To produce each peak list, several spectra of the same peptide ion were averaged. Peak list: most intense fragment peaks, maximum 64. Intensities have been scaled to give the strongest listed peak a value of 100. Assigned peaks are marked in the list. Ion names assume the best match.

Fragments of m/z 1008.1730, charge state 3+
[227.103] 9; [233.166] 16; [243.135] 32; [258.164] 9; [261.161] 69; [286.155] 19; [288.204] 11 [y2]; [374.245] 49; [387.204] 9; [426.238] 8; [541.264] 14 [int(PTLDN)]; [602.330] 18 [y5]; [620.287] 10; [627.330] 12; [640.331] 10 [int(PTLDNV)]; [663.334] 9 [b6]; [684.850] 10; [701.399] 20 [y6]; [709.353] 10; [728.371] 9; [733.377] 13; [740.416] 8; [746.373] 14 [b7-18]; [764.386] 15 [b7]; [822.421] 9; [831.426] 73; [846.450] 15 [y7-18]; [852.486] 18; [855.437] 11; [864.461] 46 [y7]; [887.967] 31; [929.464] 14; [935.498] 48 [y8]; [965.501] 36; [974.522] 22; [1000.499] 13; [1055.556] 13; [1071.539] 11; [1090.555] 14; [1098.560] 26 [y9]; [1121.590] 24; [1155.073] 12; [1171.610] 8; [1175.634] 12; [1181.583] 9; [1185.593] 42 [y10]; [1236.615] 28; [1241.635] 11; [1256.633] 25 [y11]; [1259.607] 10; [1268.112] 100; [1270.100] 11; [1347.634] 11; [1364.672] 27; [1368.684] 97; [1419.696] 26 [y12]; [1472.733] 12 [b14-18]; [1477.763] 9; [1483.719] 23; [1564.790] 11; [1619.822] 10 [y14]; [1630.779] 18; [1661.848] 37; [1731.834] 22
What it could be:
#1 YDLGTLTPTLDNVSIYASYAYVNAEIR: 0.90
Modifications: none | Explained intensity: 26% | Bond coverage: 12 of 26 | Source protein: Fe(3+) dicitrate transport protein FecA (fecA, P13036) | Organism: Escherichia coli | Order taken from the database: Y1-L6, P8-V13, S14-I15, N23-E25, I26-R27

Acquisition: Organism of origin: Escherichia coli. Fragmented using HCD.